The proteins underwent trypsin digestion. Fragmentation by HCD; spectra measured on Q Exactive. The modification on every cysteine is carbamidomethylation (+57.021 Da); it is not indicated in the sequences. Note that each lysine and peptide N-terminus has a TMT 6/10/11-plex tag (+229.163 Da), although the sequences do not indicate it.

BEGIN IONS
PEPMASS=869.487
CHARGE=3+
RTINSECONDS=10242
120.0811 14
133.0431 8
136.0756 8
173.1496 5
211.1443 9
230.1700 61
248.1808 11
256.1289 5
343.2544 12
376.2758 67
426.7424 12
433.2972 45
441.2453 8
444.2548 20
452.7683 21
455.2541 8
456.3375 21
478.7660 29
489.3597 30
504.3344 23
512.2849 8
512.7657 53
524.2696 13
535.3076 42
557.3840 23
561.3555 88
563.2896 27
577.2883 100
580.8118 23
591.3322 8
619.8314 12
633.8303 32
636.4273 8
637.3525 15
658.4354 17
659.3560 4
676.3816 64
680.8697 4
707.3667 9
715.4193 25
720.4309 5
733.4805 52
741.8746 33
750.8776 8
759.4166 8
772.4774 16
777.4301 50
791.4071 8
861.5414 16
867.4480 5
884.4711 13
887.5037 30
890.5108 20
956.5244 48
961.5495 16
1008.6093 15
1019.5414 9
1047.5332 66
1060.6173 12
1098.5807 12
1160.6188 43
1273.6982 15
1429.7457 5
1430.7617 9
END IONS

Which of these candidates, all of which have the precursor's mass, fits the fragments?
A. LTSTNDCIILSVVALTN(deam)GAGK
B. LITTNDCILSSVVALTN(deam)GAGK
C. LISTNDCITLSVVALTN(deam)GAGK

B

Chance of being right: 99%
Interpreted peaks:
  561.3555 y4
  376.2758 y1
  1047.5332 b7
  676.3816 y5
  230.1700 whole tag
  777.4301 y6
  433.2972 y2
  1160.6188 b8
  887.5037 b6
  557.3840 b3
  504.3344 y3
  456.3375 b2
  890.5108 y7
  658.4354 b4
  961.5495 y8
  772.4774 b5
  1273.6982 b9
  1060.6173 y9
  343.2544 b1
  1019.5414 a7
  759.4166 y6-H2O
  133.0431 imm C(cam)
  1429.7457 b11-H2O
  659.3560 y5-NH3